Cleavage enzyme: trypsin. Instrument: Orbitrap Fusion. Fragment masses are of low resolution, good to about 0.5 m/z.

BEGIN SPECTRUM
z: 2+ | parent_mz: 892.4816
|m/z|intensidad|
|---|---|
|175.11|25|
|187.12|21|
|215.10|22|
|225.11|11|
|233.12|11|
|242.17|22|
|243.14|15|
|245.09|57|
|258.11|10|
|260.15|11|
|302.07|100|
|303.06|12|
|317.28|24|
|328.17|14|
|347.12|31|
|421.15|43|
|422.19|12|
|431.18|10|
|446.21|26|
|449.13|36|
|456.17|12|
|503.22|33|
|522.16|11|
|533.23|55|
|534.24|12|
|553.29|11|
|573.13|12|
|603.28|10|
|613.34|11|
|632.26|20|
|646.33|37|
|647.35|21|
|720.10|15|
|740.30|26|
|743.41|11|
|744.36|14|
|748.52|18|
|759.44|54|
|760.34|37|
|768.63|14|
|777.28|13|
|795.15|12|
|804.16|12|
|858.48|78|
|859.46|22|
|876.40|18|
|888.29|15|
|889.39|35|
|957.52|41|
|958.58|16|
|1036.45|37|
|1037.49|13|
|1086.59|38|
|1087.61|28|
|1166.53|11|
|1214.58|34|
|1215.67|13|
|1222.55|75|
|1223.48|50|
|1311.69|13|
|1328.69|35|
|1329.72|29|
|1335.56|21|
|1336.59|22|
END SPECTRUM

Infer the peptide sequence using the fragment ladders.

The precursor ion (m/z 892.4816, charge 2+) has a neutral mass of 1782.949 Da.

y ions in order from the C-terminus, measured from water plus a proton (19.018):
y1 175.11: +156.09 = R
y3 347.12: +172.01 = a gap consistent with A + T, or D + G
y4 446.21: +99.09 = V
y5 533.23: +87.02 = S
y6 646.33: +113.10 = L/I
y7 759.44: +113.11 = L/I
y8 858.48: +99.04 = V
y9 957.52: +99.04 = V
y10 1086.59: +129.07 = E
y11 1214.58: +127.99 = K/Q
y12 1328.69: +114.11 = N
From the last y ion to the intact peptide (MH+): 455.27 = an unread stretch

b series | from N-terminus | start H+ (1.007):
b2 215.10: +214.09 = a gap consistent with D + V, or L/I + T
b3 328.17: +113.07 = L/I
b4 456.17: +128.00 = K/Q

These singly charged ions give only part of the sequence: [gap 214.09]L(K/Q)N(K/Q)EVVLLSV[gap 172.01]R. I and L are not distinguished.

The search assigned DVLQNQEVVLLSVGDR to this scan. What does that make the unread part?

DV weighs 214.095, for the gap of 214.09.
GD weighs 172.048, for the gap of 172.01.
Total: 1782.948 Da calculated, 1782.949 Da from the precursor.

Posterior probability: 99%
What each peak is: 175.11: y1 | 347.12: y3 | 446.21: y4 | 533.23: y5 | 646.33: y6 | 759.44: y7 | 858.48: y8 | 957.52: y9 | 1086.59: y10 | 1214.58: y11 | 1328.69: y12 | 215.10: b2 | 328.17: b3 | 456.17: b4 | 1311.69: y12-NH3 | 553.29: b5-NH3 | 187.12: a2 | 534.24: y5+i | 647.35: y6+i | 859.46: y8+i | 958.58: y9+i | 1087.61: y10+i | 1215.67: y11+i | 1329.72: y12+i